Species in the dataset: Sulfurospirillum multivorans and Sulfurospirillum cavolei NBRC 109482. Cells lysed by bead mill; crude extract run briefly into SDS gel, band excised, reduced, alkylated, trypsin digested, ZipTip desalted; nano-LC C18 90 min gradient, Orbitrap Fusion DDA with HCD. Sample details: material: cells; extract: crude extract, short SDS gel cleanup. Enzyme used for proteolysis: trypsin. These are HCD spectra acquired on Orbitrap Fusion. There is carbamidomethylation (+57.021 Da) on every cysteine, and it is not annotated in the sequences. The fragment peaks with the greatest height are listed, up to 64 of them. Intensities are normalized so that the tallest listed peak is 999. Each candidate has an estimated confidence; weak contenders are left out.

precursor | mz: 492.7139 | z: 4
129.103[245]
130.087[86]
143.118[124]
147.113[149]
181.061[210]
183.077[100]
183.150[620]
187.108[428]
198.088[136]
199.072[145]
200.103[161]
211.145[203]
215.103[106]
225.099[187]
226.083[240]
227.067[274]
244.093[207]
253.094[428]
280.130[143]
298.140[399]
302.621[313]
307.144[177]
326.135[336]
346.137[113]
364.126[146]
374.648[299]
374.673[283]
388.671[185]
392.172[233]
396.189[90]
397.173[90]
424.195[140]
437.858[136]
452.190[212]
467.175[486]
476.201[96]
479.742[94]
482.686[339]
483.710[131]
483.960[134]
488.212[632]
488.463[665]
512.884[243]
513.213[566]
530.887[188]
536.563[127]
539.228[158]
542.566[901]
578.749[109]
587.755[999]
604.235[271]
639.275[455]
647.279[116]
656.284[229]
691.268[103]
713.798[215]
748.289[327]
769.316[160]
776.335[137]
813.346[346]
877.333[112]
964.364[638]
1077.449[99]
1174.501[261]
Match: QDVAQDHPISEGSHCCK, 0.99
Modifications: only the fixed ones
Theoretical neutral mass: 1966.8262 Da
Precursor mass error: +0.2 ppm
Share of listed intensity explained: 80%
Bond coverage: 14 of 16
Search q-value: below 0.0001
From protein: Formate dehydrogenase, catalytic subunit alpha FdhA (fdhA3, A0AA86AQU3)
Protein positions: 83-99
Taxon: Sulfurospirillum multivorans
Neutral mass: 1966.826 Da
Order not fixed by the main ion series: Q1-D2, A4-Q5
Peak identities: 129.103 (y_1-H2O) | 130.087 (y_1-NH3) | 147.113 (y_1) | 183.150 (internal PI-CO) | 187.108 (internal DV-CO) | 200.103 (internal AQ) | 211.145 (internal PI) | 215.103 (internal DV) | 225.099 (internal SH) | 226.083 (b_2-H2O) | 227.067 (b_2-NH3) | 244.093 (b_2) | 253.094 (internal DH) | 302.621 (y_4++) | 307.144 (y_2) | 326.135 (b_3-NH3) | 346.137 (y_5++) | 374.648 (y_6++) | 388.671 (b_7-H2O++) | 392.172 (y_10+++) | 396.189 (b_4-H2O) | 397.173 (b_4-NH3) | 437.858 (y_11+++) | 452.190 (internal AQDH) | 467.175 (y_3) | 476.201 (y_12+++) | 482.686 (y_8++) | 488.212 (p-H2O++++) | 488.463 (p-NH3++++) | 539.228 (y_9++) | 542.566 (y_14+++) | 578.749 (y_10-H2O++) | 587.755 (y_10++) | 604.235 (y_4) | 639.275 (b_6-H2O) | 647.279 (y_11-H2O++) | 656.284 (y_11++) | 691.268 (y_5) | 713.798 (y_12++) | 748.289 (y_6) | 769.316 (y_13-NH3++) | 776.335 (b_7-H2O) | 813.346 (y_14++) | 877.333 (y_7) | 964.364 (y_8) | 1077.449 (y_9) | 1174.501 (y_10)